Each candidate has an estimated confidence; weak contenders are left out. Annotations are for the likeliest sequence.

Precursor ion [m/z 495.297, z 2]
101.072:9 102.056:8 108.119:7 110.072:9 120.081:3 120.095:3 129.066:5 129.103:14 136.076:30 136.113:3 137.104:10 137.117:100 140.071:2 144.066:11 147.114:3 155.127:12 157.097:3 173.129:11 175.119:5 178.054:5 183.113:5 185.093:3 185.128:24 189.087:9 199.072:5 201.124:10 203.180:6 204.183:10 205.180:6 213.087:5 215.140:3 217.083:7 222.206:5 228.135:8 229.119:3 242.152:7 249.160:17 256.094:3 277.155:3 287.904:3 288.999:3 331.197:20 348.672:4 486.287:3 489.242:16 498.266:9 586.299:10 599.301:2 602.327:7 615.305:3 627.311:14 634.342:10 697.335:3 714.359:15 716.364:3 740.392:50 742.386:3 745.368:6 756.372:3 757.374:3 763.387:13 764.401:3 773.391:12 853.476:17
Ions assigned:
| m/z | ion |
|---|---|
| 101.072 | immonium Q |
| 102.056 | immonium E |
| 185.128 | y1 |
| 222.206 | a2 |
| 486.287 | precursor-H2O 2+ |
| 498.266 | y4 |
| 627.311 | y5 |
| 740.392 | y6 |
| 853.476 | y7 |
Rank 1: K[Label:13C(6)15N(2)]ILENAQR[Label:13C(6)15N(4)] (prob. 99%)
Elemental formula: C29[13C]12H74N8[15N]6O13 | Monoisotopic mass: 988.5784 Da | Share of listed intensity explained: 22% | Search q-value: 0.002

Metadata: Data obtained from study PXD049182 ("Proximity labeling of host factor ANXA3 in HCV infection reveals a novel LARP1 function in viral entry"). The study looks for host proteins near annexin A3 (ANXA3) in hepatitis C virus-infected hepatoma cells, using BioID2 proximity labeling with SILAC quantification. ANXA3-BioID2 or BioID2-only cells, HCV-infected or uninfected, were biotin-labeled. Conditions of this sample: organism: Homo sapiens; hepatitis C virus; strain: Huh7.5; material: cell lysate streptavidin pull-down; extract: biotinylated proteins, streptavidin enrichment, in-gel trypsin digest. Digestion enzyme: trypsin. The instrument in this experiment was Q Exactive; ions were fragmented by HCD.